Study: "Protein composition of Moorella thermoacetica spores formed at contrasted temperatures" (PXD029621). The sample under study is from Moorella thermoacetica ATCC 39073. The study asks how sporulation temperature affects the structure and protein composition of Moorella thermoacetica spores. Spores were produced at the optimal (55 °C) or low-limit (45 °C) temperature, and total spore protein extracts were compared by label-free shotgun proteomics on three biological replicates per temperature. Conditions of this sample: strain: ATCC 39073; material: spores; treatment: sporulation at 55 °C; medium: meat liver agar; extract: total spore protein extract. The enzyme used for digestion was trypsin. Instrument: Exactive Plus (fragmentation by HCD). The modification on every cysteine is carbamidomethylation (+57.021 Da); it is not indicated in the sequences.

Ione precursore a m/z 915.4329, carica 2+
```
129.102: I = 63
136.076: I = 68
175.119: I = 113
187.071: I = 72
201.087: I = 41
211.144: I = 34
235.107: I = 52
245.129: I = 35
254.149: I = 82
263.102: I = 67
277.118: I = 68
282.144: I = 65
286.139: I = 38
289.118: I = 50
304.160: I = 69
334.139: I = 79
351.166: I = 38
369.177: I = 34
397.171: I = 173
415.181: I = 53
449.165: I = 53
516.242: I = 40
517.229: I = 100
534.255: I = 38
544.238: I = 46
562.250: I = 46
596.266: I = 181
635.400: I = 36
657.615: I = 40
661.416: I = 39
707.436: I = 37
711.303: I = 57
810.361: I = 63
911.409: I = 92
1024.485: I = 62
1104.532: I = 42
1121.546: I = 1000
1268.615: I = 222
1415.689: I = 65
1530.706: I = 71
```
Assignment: EGIDFFPLTVDYEER, high, 99%
Calculated monoisotopic mass: 1828.8519 Da
Error: -0.4 ppm
Matched intensity: 75%
Backbone bonds with an ion: 11 of 14
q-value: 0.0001
Measured neutral mass: 1828.851 Da
Residues the ladder does not order: E1-G2, V10-D11, Y12-E13
Peak annotations:
* 1121.546 = y9
* 1268.615 = y10
* 596.266 = y4
* 397.171 = b4-H2O
* 175.119 = y1
* 911.409 = y7
* 187.071 = b2
* 1530.706 = y12
* 304.160 = y2
* 136.076 = immonium Y
* 263.102 = int DF
* 282.144 = b3-H2O
* 1415.689 = y11
* 810.361 = y6
* 1024.485 = y8
* 415.181 = b4
* 235.107 = int DF-CO
* 544.238 = b5-H2O
* 562.250 = b5
* 286.139 = int GID
* 534.255 = a5
* 245.129 = int FP
* 211.144 = int PL